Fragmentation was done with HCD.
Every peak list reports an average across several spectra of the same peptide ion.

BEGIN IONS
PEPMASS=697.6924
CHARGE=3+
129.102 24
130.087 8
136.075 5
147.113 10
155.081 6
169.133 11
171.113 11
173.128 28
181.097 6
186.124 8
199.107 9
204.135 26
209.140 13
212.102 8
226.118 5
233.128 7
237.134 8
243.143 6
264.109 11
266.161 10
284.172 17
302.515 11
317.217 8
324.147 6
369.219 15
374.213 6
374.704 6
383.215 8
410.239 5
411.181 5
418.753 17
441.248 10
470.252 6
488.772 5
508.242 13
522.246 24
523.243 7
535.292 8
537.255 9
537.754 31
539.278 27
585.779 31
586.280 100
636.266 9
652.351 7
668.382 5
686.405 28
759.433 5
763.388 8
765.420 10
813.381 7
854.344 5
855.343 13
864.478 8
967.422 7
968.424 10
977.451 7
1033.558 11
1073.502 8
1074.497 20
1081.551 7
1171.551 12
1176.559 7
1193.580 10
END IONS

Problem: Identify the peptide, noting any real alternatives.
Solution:
1. PTNKPNLVC(cam)GPVQICWHK | 0.99

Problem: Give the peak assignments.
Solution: 147.113 (y1), 284.172 (y2), 470.252 (y3), 199.107 (b2), 441.248 (b4), 652.351 (b6), 765.420 (b7), 383.215 (b7++), 864.478 (b8), 1081.551 (b10), 129.102 (y1-H2O), 130.087 (y1-NH3), 266.161 (y2-H2O), 181.097 (b2-H2O), 374.213 (b7-H2O++), 374.704 (b7-NH3++), 171.113 (a2)

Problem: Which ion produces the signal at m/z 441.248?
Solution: Assignment for m/z 441.248: b4, i.e. the first 4 residues (PTNK), charge 1+.

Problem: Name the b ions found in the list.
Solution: b2, b4, b6, b7, b8 and b10.

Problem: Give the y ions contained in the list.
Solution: y1, y2 and y3.